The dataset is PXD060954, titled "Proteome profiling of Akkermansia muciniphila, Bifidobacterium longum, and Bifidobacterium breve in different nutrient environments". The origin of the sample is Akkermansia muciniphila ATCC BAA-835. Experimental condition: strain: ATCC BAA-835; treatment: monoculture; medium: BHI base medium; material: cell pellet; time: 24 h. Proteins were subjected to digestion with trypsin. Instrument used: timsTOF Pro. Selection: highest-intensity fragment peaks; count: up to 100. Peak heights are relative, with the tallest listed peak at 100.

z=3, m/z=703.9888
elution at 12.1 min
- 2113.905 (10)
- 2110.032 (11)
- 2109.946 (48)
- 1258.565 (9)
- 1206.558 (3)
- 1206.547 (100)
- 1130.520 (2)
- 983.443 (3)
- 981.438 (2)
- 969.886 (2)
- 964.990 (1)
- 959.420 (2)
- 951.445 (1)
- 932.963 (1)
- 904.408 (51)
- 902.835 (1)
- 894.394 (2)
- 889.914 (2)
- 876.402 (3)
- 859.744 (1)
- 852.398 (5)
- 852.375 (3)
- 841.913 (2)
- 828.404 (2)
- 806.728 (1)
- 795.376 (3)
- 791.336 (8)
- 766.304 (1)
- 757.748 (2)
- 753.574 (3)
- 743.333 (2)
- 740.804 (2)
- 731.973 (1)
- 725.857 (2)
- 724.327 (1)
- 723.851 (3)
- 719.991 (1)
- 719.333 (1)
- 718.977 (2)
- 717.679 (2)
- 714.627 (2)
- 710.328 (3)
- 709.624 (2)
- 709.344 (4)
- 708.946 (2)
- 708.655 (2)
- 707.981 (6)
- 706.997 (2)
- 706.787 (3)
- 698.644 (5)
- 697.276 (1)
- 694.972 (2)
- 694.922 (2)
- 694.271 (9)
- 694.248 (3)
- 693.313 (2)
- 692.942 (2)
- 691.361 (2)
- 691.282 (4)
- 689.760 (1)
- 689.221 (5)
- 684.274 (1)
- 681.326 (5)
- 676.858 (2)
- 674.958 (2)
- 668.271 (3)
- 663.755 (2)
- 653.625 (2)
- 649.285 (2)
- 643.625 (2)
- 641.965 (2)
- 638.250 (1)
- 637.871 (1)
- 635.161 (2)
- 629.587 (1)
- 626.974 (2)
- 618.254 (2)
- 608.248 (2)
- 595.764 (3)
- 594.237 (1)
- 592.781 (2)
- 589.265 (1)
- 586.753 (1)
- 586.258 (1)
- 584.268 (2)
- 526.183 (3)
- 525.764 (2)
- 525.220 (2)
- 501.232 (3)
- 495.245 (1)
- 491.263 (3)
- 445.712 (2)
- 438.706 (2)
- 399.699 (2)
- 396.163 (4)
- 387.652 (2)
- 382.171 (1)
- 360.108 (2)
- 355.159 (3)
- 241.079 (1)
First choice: GC[Carbamidomethyl]NHGPAPIPQEGNW[Trp->Kynurenin]TQSR
Reliability: fairly confident, 85%
Also possible: another sequence or form (doubtful, 15%)
Calculated monoisotopic mass: 2108.9446 Da
Explained intensity: 60%
Protein: NIF system FeS cluster assembly NifU N-terminal domain-containing protein (Amuc_1902, B2UNK0)
Position in protein: 16-34
Species: Akkermansia muciniphila
Measured neutral mass: 2108.945 Da
Identified fragments:
  355.16 internal PQE
  387.65 b8-NH3²⁺
  396.16 b8²⁺
  491.26 y4
  501.23 b10²⁺
  526.18 b5
  649.29 b13-H2O²⁺
  681.33 y5
  694.27 b7
  791.34 b8
  795.38 y6
  852.38 b16-NH3²⁺
  852.40 y7
  904.41 b9
  959.42 b18-H2O²⁺
  981.44 y8
  983.44 b10-H2O
  1206.55 y10
  1258.57 b12
  2109.95 parent